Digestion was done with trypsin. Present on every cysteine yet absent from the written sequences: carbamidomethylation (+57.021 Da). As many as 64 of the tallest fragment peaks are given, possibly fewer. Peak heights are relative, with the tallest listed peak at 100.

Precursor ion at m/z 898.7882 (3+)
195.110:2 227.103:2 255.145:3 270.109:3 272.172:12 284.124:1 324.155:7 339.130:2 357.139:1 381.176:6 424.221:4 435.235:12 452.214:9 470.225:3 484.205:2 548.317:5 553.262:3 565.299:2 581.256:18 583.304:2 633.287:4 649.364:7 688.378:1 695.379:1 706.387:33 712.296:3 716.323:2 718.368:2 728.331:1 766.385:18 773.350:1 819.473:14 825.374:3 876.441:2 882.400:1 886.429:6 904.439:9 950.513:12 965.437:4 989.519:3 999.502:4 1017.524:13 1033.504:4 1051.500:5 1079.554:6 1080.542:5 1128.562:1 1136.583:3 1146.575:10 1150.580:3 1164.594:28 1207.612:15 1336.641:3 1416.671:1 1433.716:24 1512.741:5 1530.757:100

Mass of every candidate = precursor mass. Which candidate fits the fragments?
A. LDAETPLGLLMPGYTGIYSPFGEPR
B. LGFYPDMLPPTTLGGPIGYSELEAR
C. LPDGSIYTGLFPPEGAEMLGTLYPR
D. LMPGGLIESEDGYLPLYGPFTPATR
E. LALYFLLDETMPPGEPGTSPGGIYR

LPDGSIYTGLFPPEGAEMLGTLYPR, option C.

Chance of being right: 99%
Ion assignments:
| m/z | ion |
|---|---|
| 227.103 | internal-PE |
| 255.145 | y2-NH3 |
| 270.109 | internal-PDG |
| 272.172 | y2 |
| 284.124 | internal-PEG |
| 324.155 | internal-PPE |
| 357.139 | internal-PDGS |
| 381.176 | internal-PPEG |
| 435.235 | y3 |
| 452.214 | b5-H2O |
| 470.225 | b5 |
| 484.205 | internal-PEGAE |
| 548.317 | y4 |
| 565.299 | b6-H2O |
| 581.256 | internal-PPEGAE |
| 583.304 | b6 |
| 633.287 | internal-PDGSIY |
| 649.364 | y5 |
| 688.378 | y6-H2O |
| 706.387 | y6 |
| 819.473 | y7 |
| 876.441 | a9 |
| 886.429 | b9-H2O |
| 904.439 | b9 |
| 950.513 | y8 |
| 999.502 | b10-H2O |
| 1017.524 | b10 |
| 1079.554 | y9 |
| 1146.575 | b11-H2O |
| 1150.580 | y10 |
| 1164.594 | b11 |
| 1207.612 | y11 |
| 1336.641 | y12 |
| 1416.671 | y13-NH3 |
| 1433.716 | y13 |
| 1512.741 | y14-H2O |
| 1530.757 | y14 |